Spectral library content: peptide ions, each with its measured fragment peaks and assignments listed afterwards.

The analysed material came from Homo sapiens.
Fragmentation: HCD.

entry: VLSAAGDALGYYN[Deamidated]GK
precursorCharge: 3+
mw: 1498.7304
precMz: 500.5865
mass: [129.1027,131.0820,136.0761,147.1132,157.1339,159.0769,171.1128,173.0561,185.1653,186.1240,193.0978,204.1349,213.1602,221.0924,230.1140,244.0933,254.1503,269.1268,279.0975,282.1814,283.1400,287.1362,299.1400,300.1924,301.1512,311.1718,315.1310,319.1620,329.1826,336.1204,343.2026,353.2195,371.2318,382.2092,384.1528,397.2457,400.2211,402.1631,424.2568,442.2671,455.1891,464.2165,473.2004,482.2254,497.2361,515.2476,540.2781,554.2578,568.2689,572.2685,586.2875,596.3058,614.3169,640.3383,645.2903,667.3470,684.2982,685.3570,702.3111,797.3794,815.3963,886.4341,1058.4840,1129.5214]
i: [7.3,7.3,30.4,3.2,2.5,12.1,2.6,2.1,28.8,4.8,16.9,34.3,13.2,6.5,5.2,10.0,2.4,2.1,3.5,2.4,2.1,2.7,2.8,2.4,4.6,2.3,8.0,25.9,3.5,2.1,2.6,4.1,2.4,2.3,11.3,2.2,3.1,9.1,2.4,4.5,12.9,4.6,3.9,34.0,3.5,2.1,2.3,8.6,4.3,4.2,3.3,4.9,14.5,2.7,16.5,9.7,3.1,8.0,100.0,2.5,14.4,4.6,6.1,4.0]
ion: ["y1-H2O","internal SA-CO","Imm-Y","y1",null,"internal SA","internal LG","internal GD","a2","y2-H2O","internal GY-CO","y2","b2","internal GY","internal SAA","internal AGD",null,null,"internal YN[Deamidated]","b3-H2O",null,"internal SAAG",null,"b3","y3-H2O",null,"internal AAGD","y3",null,"internal YN[Deamidated]G",null,"b4-H2O","b4",null,null,null,null,null,"b5-H2O","b5",null,"y4-H2O",null,"y4",null,null,null,null,null,null,null,"b7-H2O","b7",null,"y5","b8-H2O",null,"b8","y6",null,"y7","y8","y10","y11"]
Confidence: 99%

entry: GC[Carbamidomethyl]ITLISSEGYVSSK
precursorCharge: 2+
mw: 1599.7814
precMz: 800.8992
mass: [120.0815,129.1025,130.0867,136.0758,147.1129,171.1495,175.1196,187.1443,189.1061,197.1288,199.1080,201.1239,215.1391,218.0596,227.1029,234.1454,235.1441,244.1658,251.0681,263.1388,285.1374,297.1570,301.0983,303.1481,310.2129,319.1082,321.1774,331.1430,334.1764,369.1595,397.1543,399.2061,404.1943,414.1807,420.2466,432.1910,455.2096,480.7580,481.2603,482.2437,496.2049,499.2701,500.2579,506.1895,517.2809,524.1935,527.2660,545.2765,583.3102,588.2342,623.2736,640.3318,683.3300,769.3782,782.3904,856.4088,925.4305,943.4395,960.5110,1038.5204,1056.5231,1153.6487,1169.6079,1270.6597]
i: [7.8,24.0,6.8,16.9,12.3,7.8,8.0,11.4,7.7,7.8,7.6,6.7,18.5,14.7,9.5,11.3,15.6,5.7,5.6,25.7,5.7,7.2,10.1,17.4,5.7,11.6,47.9,13.9,28.7,7.0,10.6,7.5,9.3,40.8,27.7,24.4,7.7,17.8,18.6,18.1,5.5,7.4,6.6,7.8,9.3,8.7,30.4,16.2,8.1,6.4,6.4,33.5,9.0,14.7,6.5,28.8,11.0,100.0,10.2,7.6,54.5,17.6,24.7,21.3]
ion: [null,"y1-H2O","y1-NH3","Imm-Y","y1",null,null,"internal IT-CO",null,"internal IT-H2O",null,"internal IS","internal IT","b2",null,"y2","internal YV-CO",null,null,"internal YV",null,null,null,"a3",null,null,"y3","b3",null,null,null,null,"a4","b4-H2O","y4","b4",null,null,null,null,null,null,null,null,"a5",null,"b5-H2O","b5","y5",null,null,"y6",null,"y7",null,"y8","y9-H2O","y9",null,"y10-H2O","y10",null,"y11","y12"]
Confidence: 99%

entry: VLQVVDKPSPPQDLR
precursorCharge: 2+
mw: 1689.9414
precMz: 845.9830
mass: [101.0716,129.1030,175.1199,183.1139,185.1658,199.1452,200.1404,213.1609,215.1037,226.1199,228.1355,242.1512,244.1306,288.2047,298.2143,309.1939,310.1780,313.2250,314.1729,325.1888,327.2045,341.2203,343.1998,363.2027,369.2155,395.2677,403.2321,412.2939,424.2216,426.2729,438.2007,440.2891,442.2325,511.3629,519.2933,539.3578,555.3173,622.2864,626.3433,628.3459,654.3864,665.3659,675.8763,708.3722,725.3989,730.9008,731.3958,739.9070,750.3820,796.4487,812.4316,865.4133,891.4739,892.4612,909.4854,964.4790,1037.5801,1135.5826,1152.6073,1234.6527,1251.6765,1350.7455,1403.7606,1478.8044]
i: [18.2,13.6,6.6,2.3,14.0,2.4,7.5,14.0,1.5,4.7,10.8,10.1,7.2,45.7,1.6,1.6,1.7,2.1,1.6,1.7,5.6,73.1,2.2,1.7,3.0,2.9,1.9,6.0,3.1,1.6,2.8,26.1,3.8,1.8,5.8,3.9,2.0,1.9,2.0,2.7,2.0,2.3,2.6,4.3,17.0,2.2,4.0,4.1,2.8,2.7,6.8,1.5,2.1,2.1,100.0,2.0,29.9,1.9,28.6,1.5,19.6,8.5,2.7,2.1]
ion: ["Imm-Q",null,"y1",null,"a2","internal VV","internal QV-CO","b2","internal VD","internal PQ","internal QV","internal LQ","internal DK","y2",null,null,null,"a3","internal VVD",null,"internal QVV","b3","internal VDK",null,null,null,"y3","a4",null,null,"internal PPQD","b4","internal QVVD","a5","y9++","b5",null,"internal PSPPQD","y11++","y5","b6",null,"y12++","y6-NH3","y6","y13-H2O++","y13-NH3++","y13++",null,"y14++","y7",null,"y8-H2O","y8-NH3","y8",null,"y9","y10-NH3","y10","y11-NH3","y11","y12","b13","y13"]
Confidence: 99%

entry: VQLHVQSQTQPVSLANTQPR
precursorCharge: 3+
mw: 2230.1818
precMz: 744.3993
mass: [169.1327,173.1271,175.1176,197.1273,211.1062,212.1019,216.0971,228.1333,230.1125,255.1438,266.1486,272.1703,284.1590,299.1335,400.2283,405.2327,427.1915,450.2790,451.7422,452.7357,460.7485,478.2758,493.7596,501.2736,502.2693,510.7801,511.2746,519.7850,532.7934,541.7975,557.7839,566.3001,566.7958,575.3004,575.8001,577.3431,596.8228,597.3158,615.3182,623.8274,624.3281,686.3538,700.4100,705.4002,726.4288,774.4184,776.4000,792.4415,793.4279,799.4391,813.4252,869.4368,886.4691,902.4830,920.4910,922.4816,985.5333,1003.5261,1021.5333,1038.5643,1065.5656,1082.5901,1131.5878,1149.5990]
i: [23.3,3.1,3.2,12.0,3.0,5.6,6.3,9.0,8.0,11.4,7.9,14.1,9.8,4.5,5.3,5.0,3.3,4.2,3.5,5.1,4.7,11.8,3.7,5.7,19.1,6.1,14.7,4.0,3.1,21.3,4.0,8.4,9.5,4.9,5.4,13.2,3.3,4.9,28.7,3.9,4.2,39.0,3.3,17.7,7.4,3.8,3.0,7.0,3.9,19.0,3.9,5.4,79.6,6.5,15.9,5.5,13.1,10.5,10.4,4.1,5.9,100.0,11.3,27.3]
ion: ["internal PV-CO",null,"y1","internal PV","b2-NH3","internal QT-H2O","internal QS","b2","internal QT","y2-NH3","internal PVS-H2O","y2","internal PVS",null,"y3",null,null,"a4","b8-H2O++",null,"b8++","b4",null,"y4","b9-H2O++",null,"b9++",null,"y10-H2O++","y10++",null,"b10-H2O++",null,"b10++","b10++ 13C","b5","y11-H2O++",null,"y5","b11++","b11++ 13C","y6",null,"b6",null,"b7-H2O",null,null,null,"y7",null,"y8-NH3","y8","b8-H2O","b8",null,"y9","b9-H2O","b9",null,"y10-NH3","y10","b10-H2O","b10"]
Confidence: 99%